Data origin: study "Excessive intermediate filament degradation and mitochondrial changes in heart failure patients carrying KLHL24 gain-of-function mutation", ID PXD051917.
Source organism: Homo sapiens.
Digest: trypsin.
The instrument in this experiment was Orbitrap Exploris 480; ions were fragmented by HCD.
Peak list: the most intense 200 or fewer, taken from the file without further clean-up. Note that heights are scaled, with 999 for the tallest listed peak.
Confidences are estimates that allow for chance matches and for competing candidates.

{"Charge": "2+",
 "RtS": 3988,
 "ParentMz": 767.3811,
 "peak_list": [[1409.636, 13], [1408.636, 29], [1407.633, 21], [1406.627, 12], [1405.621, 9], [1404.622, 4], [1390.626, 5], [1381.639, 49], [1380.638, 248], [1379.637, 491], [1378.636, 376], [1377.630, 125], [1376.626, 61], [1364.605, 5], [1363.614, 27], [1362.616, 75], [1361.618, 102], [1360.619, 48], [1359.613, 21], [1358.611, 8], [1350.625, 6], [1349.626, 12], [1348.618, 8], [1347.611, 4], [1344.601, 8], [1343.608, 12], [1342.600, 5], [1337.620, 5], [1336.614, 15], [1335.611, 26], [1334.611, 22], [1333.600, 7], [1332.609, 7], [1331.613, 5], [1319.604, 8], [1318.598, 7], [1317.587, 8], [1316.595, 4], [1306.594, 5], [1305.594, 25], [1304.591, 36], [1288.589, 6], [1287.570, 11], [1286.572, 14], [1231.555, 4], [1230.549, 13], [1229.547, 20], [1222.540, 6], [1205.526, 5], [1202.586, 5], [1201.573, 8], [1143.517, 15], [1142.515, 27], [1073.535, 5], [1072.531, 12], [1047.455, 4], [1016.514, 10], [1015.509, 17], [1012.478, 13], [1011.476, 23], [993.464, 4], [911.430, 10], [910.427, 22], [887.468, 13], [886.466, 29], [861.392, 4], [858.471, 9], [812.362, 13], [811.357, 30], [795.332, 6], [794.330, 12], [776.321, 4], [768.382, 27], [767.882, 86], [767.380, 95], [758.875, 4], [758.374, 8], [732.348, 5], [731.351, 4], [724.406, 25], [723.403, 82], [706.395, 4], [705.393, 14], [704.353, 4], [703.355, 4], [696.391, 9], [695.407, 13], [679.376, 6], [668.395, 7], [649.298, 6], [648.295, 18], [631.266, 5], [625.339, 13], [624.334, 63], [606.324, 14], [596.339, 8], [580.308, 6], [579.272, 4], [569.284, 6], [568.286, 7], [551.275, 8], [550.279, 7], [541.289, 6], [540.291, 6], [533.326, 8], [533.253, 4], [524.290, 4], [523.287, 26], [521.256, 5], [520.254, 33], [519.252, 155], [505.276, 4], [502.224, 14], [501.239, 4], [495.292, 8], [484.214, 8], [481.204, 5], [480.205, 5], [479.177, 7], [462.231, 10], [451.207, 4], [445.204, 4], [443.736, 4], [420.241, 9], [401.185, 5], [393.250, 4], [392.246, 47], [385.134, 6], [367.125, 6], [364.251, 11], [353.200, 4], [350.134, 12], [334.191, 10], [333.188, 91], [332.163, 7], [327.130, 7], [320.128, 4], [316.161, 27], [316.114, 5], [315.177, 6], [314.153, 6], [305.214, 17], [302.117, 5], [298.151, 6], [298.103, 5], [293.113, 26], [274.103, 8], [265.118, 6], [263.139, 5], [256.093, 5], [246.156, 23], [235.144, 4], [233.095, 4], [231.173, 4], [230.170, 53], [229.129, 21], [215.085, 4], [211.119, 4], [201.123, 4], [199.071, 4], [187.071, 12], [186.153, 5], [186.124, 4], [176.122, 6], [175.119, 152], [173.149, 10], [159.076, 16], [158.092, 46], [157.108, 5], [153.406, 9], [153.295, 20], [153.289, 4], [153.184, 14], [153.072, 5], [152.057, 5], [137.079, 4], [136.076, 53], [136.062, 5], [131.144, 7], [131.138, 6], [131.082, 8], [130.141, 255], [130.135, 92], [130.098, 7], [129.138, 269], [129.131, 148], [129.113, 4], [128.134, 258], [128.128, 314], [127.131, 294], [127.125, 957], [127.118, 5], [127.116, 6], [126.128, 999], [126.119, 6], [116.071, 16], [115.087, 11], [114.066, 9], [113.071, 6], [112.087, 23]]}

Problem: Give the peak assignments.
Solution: immonium R-17 at 112.087, tag reporter at 126.119, tag reporter at 126.128, tag reporter at 127.118, tag reporter at 127.125, tag reporter at 127.131, tag reporter at 128.128, tag reporter at 128.134, immonium R at 129.113, tag reporter at 129.131, tag reporter at 129.138, tag reporter at 130.135, tag reporter at 130.141, tag reporter at 131.138, tag reporter at 131.144, immonium Y at 136.076, immonium Y+i at 137.079, y1-18 at 157.108, y1-17 at 158.092, y1 at 175.119, y1+i at 176.122, y2-17 at 229.129, y2 at 246.156, internal GES-18 at 256.093, internal GES at 274.103, internal EGE-18 at 298.103, intact tag at 305.214, internal MTV-18 at 314.153, y3-18 at 315.177, internal EGE at 316.114, y3-17 at 316.161, internal MTV at 332.163, y3 at 333.188, y3+i at 334.191, internal YEG at 350.134, a1 at 364.251, b1 at 392.246, b1+i at 393.250, y4-17 at 445.204, y4 at 462.231, internal YEGE at 479.177, a2 at 495.292, y5-18 at 501.239, y5-17 at 502.224, b2-18 at 505.276, y5 at 519.252, y5+i at 520.254, y5+2i at 521.256, b2 at 523.287, b2+i at 524.290, a3 at 596.339, b3-18 at 606.324, b3 at 624.334, b3+i at 625.339, y6-17 at 631.266, y6 at 648.295, y6+i at 649.298, a4 at 695.407, b4-18 at 705.393, b4-18+i at 706.395, b4 at 723.403, b4+i at 724.406, prec-18^2 at 758.374, prec-18^2+i at 758.875, prec^2 at 767.380, prec^2+i at 767.882, prec^2+2i at 768.382, y7-17 at 794.330, y7-17+i at 795.332, y7 at 811.357, y7+i at 812.362, a5 at 858.471, b5 at 886.466, b5+i at 887.468, y8 at 910.427, y8+i at 911.430, y9-18 at 993.464, y9 at 1011.476, y9+i at 1012.478, b6 at 1015.509, b6+i at 1016.514, b7 at 1072.531, b7+i at 1073.535, y10 at 1142.515, y10+i at 1143.517, b8 at 1201.573, b8+i at 1202.586

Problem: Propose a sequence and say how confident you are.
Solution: (tmtpro)-SMTVYEGESAR (confident, 99%)

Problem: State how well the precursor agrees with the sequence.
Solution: The theoretical m/z is 767.3806, which gives an error of +0.7 ppm.